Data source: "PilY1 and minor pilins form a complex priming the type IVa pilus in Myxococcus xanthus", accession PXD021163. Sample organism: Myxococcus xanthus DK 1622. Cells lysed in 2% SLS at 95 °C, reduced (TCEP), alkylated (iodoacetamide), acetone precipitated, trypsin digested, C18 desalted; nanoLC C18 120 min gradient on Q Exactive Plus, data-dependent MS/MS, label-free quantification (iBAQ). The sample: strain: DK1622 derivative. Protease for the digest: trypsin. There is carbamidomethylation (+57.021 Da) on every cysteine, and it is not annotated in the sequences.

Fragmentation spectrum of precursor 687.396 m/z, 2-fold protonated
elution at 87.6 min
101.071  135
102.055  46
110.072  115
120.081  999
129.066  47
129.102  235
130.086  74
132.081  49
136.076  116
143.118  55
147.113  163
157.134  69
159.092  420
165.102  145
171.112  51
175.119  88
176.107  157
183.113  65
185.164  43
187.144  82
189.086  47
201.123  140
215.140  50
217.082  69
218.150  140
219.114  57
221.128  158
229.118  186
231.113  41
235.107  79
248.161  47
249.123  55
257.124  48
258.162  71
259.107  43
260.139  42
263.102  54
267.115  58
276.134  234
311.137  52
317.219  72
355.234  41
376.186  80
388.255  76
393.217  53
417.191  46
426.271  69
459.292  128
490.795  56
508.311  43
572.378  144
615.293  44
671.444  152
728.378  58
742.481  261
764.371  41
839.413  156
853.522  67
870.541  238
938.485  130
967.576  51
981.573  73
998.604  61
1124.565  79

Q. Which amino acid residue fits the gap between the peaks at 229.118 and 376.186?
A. The separation is 147.068, consistent with phenylalanine (F) at residue mass 147.068.

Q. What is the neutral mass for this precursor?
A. That works out to 1372.777 Da: (m/z − 1.00728) × 2.

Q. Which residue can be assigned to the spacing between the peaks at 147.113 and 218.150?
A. Subtraction gives 71.037, which matches the residue mass of alanine (A) (71.037).

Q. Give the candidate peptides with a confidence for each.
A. LDFQQAVIAAVAK, probability 99%

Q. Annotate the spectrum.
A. immonium Q 101.071 | immonium F 120.081 | y1-H2O 129.102 | y1-NH3 130.086 | internal AV-CO 143.118 | y1 147.113 | internal AV 171.112 | a2 201.123 | y2 218.150 | b2 229.118 | internal DF-CO 235.107 | internal QQ 257.124 | internal DF 263.102 | internal FQ 276.134 | y3 317.219 | internal AVIA 355.234 | b3 376.186 | y4 388.255 | y5 459.292 | y6 572.378 | y7 671.444 | y8 742.481 | y9 870.541 | y10-NH3 981.573 | y10 998.604

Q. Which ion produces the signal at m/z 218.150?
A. Assignment for m/z 218.150: y2, i.e. the last 2 residues (AK), charge 1+.

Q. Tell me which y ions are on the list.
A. y1, y2, y3, y4, y5, y6, y7, y8, y9 and y10.

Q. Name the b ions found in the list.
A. b2 and b3.